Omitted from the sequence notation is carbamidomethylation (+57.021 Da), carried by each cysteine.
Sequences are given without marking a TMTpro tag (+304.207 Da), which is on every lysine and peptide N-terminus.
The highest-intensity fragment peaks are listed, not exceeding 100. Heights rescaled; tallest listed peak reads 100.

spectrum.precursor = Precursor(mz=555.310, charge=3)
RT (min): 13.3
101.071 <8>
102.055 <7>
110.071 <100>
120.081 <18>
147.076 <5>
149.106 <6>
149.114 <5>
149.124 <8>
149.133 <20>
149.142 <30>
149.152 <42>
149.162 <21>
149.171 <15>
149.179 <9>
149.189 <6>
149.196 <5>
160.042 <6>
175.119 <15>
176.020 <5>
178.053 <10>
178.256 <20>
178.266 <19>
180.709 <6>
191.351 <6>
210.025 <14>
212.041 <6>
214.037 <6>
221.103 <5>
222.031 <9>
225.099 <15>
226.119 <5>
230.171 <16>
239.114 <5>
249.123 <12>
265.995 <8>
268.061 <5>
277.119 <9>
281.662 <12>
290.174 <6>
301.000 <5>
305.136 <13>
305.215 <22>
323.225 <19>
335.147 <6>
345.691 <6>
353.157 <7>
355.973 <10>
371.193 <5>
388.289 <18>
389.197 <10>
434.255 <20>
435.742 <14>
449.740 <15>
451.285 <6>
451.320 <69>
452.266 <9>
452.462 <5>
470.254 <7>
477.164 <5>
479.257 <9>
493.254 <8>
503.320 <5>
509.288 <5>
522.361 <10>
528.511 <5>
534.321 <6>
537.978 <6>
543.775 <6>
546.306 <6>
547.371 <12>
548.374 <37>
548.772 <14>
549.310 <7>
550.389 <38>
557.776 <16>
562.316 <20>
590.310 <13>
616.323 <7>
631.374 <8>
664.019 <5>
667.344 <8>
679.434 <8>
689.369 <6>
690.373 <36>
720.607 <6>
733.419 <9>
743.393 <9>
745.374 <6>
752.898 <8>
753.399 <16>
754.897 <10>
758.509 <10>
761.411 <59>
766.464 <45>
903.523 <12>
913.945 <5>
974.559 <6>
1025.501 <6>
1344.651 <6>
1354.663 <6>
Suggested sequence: EQQAHSEVK [90%]
Modifications: only the fixed ones
Share of listed intensity explained: 41%
Backbone bonds with an ion: 8 of 8
From protein: Obscurin (Obscn, A2AAJ9)
Measured neutral mass: 1662.908 Da
Ion assignments: 110.071 [Imm-H], 451.320 [y1], 761.411 [b4], 766.464 [y4], 550.389 [y2], 690.373 [b3], 305.215 [tag ion], 562.316 [b2], 434.255 [b1], 557.776 [b7++], 449.740 [b5++], 548.772 [b7-H2O++], 903.523 [y5], 733.419 [a4], 743.393 [b4-H2O], 452.266 [y5++], 101.071 [Imm-Q], 679.434 [y3], 493.254 [b6++], 102.055 [Imm-E], 549.310 [prec-H2O+++], 974.559 [y6], 534.321 [a2]

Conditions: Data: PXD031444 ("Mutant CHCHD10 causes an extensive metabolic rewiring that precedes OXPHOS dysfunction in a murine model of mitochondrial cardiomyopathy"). Source organism: Mus musculus. Sample conditions: material: heart. Digestion of the proteins employed trypsin. Instrument and fragmentation method: Orbitrap Fusion Lumos, HCD.